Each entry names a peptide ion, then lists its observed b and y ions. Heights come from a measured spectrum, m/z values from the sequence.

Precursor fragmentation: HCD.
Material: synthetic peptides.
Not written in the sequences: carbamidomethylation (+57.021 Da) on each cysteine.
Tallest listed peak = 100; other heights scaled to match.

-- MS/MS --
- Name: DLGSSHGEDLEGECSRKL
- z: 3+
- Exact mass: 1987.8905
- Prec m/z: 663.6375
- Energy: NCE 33
m/e|I(rel)|Ion
132.102|5|y1
229.118|55|b2
260.197|10|y2
286.140|90|b3
332.184|20|y5^2
396.705|5|y6^2
416.298|5|y3
425.216|45|y7^2
489.737|15|y8^2
503.330|25|y4
546.279|10|y9^2
597.263|10|b6
663.361|100|y5
696.825|20|y12^2
765.354|30|y13^2
783.327|20|b8
792.403|15|y6
808.870|15|y14^2
849.425|75|y7
852.386|10|y15^2
880.897|70|y16^2
898.354|40|b9
978.467|20|y8
1011.438|15|b10
1091.551|5|y9

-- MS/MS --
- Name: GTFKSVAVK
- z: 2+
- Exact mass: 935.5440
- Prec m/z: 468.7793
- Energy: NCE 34
m/e|I(rel)|Ion
147.113|100|y1
159.076|10|b2
246.181|21|y2
316.211|5|y6^2
317.218|14|y3
389.745|26|y7^2
416.287|7|y4
434.240|5|b4
440.269|10|y8^2
503.319|50|y5
521.272|5|b5
620.340|12|b6
631.414|45|y6
691.377|26|b7
778.482|26|y7
790.446|10|b8

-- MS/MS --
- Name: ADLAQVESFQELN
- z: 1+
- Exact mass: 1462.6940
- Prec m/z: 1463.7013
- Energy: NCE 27
m/e|I(rel)|Ion
300.155|11|b3
371.193|21|b4
499.251|40|b5
503.246|8|y4
598.320|52|b6
650.314|9|y5
727.362|63|b7
737.346|17|y6
814.394|61|b8
866.389|21|y7
961.463|53|b9
965.457|15|y8
1089.521|44|b10
1093.516|11|y9
1218.564|100|b11
1331.648|35|b12

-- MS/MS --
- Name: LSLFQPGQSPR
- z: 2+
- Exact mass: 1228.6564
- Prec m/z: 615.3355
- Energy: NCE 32
m/e|I(rel)|Ion
175.119|4|y1
201.123|10|b2
272.172|4|y2
314.207|8|b3
321.172|3|y6^2
359.204|5|y3
461.276|3|b4
544.284|5|y5
589.334|2|b5
641.337|100|y6
769.395|27|y7
916.464|25|y8
1029.548|5|y9
1116.580|3|y10